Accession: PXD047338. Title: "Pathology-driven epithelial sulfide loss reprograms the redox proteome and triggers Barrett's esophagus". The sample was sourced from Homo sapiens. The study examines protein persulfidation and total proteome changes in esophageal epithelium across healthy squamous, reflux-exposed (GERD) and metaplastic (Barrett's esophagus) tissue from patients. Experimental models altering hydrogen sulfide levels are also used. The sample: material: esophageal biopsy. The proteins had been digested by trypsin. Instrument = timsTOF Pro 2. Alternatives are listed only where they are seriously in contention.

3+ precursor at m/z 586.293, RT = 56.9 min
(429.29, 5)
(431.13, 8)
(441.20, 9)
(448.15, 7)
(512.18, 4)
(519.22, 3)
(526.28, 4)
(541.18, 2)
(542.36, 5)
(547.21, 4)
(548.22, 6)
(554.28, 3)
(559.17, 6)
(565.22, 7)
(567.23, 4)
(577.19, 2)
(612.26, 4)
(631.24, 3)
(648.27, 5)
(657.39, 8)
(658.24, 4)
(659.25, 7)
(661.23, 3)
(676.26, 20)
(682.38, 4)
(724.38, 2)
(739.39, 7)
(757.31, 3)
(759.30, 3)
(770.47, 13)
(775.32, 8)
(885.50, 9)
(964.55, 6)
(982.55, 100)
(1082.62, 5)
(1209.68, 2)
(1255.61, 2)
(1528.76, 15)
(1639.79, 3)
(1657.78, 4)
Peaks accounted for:
y4: 429.29
y5: 542.36
y6: 657.39
y7: 770.47
y8: 885.50
y9: 982.55
y11: 1209.68
y14: 1528.76
b6: 676.26
b7: 775.32
y9-H2O: 964.55
y15-H2O: 1639.79
b6-CH4SO: 612.26
b6-H2O: 658.24
b7-H2O: 757.31
int(GDM[Oxidation]Q): 448.15
int(PDLDI): 554.28
int(PDLDIK): 682.38
Peptide: VEGDM[Oxidation]QVPDLDIKGPK
Conf.: very high, 99%
Could also be: none in contention
Bond coverage: 9 of 15 | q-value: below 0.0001 | Source protein: Neuroblast differentiation-associated protein AHNAK (AHNAK, Q09666) | Location: 3898-3913 | Protein's organism: Homo sapiens | Order not shown by the fragments: V1-E2, G3-M5, K13-K16